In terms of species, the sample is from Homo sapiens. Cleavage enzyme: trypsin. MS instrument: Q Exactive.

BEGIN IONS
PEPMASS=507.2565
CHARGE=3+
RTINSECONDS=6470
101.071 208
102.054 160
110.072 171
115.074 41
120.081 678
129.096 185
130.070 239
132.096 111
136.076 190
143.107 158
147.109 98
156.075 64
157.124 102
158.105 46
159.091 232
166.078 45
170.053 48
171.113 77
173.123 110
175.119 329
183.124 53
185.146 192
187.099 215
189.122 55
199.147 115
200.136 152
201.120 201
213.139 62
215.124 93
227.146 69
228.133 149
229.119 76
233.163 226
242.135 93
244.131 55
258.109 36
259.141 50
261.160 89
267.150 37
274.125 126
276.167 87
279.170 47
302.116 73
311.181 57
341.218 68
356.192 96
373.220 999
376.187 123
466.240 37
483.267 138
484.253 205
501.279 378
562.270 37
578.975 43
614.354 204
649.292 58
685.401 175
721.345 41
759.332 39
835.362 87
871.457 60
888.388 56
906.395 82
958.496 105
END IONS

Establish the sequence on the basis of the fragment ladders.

The uncharged mass of the precursor at m/z 507.2565 (3+) is 1518.748 Da.

With water plus a proton (19.018) as the starting point, the y ladder from the C-terminus reads:
y1 175.119: +156.101 = R
y2 276.167: +101.048 = T
y3 373.220: +97.053 = P
y4 501.279: +128.059 = Q
y5 614.354: +113.075 = L/I
y6 685.401: +71.047 = A
y8 871.457: +186.056 = a gap (could be A + D, or E + G, in either order)
y9 958.496: +87.039 = S
How far from the last y ion to MH+? 561.26 = unidentified residues

With a proton (1.007) as the starting point, the b ladder from the N-terminus reads:
b2 261.160: +260.153 = a gap (could be F + L/I, in either order)
b3 376.187: +115.027 = D
b4 562.270: +186.083 = W
b5 649.292: +87.022 = S
b 835.362: +186.070 = a gap (could be W, or A + D, or E + G, in either order)
b 906.395: +71.033 = A

Partial sequence: (260.153 Da)DWS(186.070 Da)ALQPTR. L stands for leucine or isoleucine, which have the same mass.

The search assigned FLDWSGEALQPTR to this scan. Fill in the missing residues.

The gap of 260.153 is FL, calculated 260.152.
The gap of 186.070 is GE, calculated 186.064.
The peptide's calculated mass is 1518.747 Da.

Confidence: 0.99
Ions assigned: 101.071: imm Q | 102.054: imm E | 120.081: imm F | 159.091: imm W | 175.119: y1 | 229.119: internal LD | 233.163: a2 | 242.135: y4-H2O(2+) | 258.109: internal GEA | 259.141: y2-NH3 | 261.160: b2 | 276.167: y2 | 356.192: y3-NH3 | 373.220: y3 | 376.187: b3 | 483.267: y4-H2O | 484.253: y4-NH3 | 501.279: y4 | 562.270: b4 | 614.354: y5 | 649.292: b5 | 685.401: y6 | 835.362: b7 | 871.457: y8 | 888.388: b8-H2O | 906.395: b8 | 958.496: y9